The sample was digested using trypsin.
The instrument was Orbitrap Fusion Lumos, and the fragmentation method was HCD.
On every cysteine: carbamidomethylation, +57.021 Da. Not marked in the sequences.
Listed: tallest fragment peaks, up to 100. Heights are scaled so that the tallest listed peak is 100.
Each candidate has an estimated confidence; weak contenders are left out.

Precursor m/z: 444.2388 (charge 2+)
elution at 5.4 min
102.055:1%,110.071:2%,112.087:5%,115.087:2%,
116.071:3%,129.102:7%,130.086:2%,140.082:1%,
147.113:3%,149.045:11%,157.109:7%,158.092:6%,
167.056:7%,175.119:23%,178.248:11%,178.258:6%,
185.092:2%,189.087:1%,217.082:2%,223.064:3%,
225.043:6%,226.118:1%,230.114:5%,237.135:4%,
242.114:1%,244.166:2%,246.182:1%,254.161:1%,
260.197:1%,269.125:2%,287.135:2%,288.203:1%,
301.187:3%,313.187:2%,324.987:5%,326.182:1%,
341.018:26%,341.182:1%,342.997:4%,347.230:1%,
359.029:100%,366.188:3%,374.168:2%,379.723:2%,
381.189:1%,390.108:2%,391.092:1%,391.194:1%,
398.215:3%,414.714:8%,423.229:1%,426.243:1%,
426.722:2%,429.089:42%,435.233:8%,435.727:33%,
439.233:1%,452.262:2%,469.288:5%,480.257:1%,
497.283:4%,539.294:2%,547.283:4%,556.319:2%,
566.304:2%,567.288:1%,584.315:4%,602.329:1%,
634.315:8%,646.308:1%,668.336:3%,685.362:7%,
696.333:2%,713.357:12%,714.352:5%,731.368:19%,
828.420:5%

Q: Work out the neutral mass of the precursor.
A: That works out to 886.463 Da: (m/z − 1.00728) × 2.

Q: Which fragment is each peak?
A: [(175.12, "y1+"), (391.19, "y3+"), (634.32, "y5+"), (731.37, "y6+"), (366.19, "y6++"), (254.16, "b2+"), (497.28, "b4+"), (584.32, "b5+"), (713.36, "b6+"), (157.11, "y1-H2O+"), (158.09, "y1-NH3+"), (287.14, "y2-NH3+"), (374.17, "y3-NH3+"), (237.14, "b2-NH3+"), (480.26, "b4-NH3+"), (566.30, "b5-H2O+"), (567.29, "b5-NH3+"), (696.33, "b6-NH3+"), (469.29, "a4+"), (556.32, "a5+"), (685.36, "a6+"), (435.23, "p-H2O++"), (435.73, "p-NH3++"), (341.18, "internal PKD"), (102.06, "E immonium"), (112.09, "R-NH3 immonium")]

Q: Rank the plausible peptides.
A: RPKDSER
ID confidence: 95%
Could also be: none close

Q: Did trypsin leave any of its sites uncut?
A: 1 altogether: after K3.

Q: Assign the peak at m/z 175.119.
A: The ion y1+ gives the peak at m/z 175.119; it corresponds to the last residue (R), charge 1+.

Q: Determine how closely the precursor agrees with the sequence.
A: A theoretical m/z of 444.2383 puts the error at +1.1 ppm.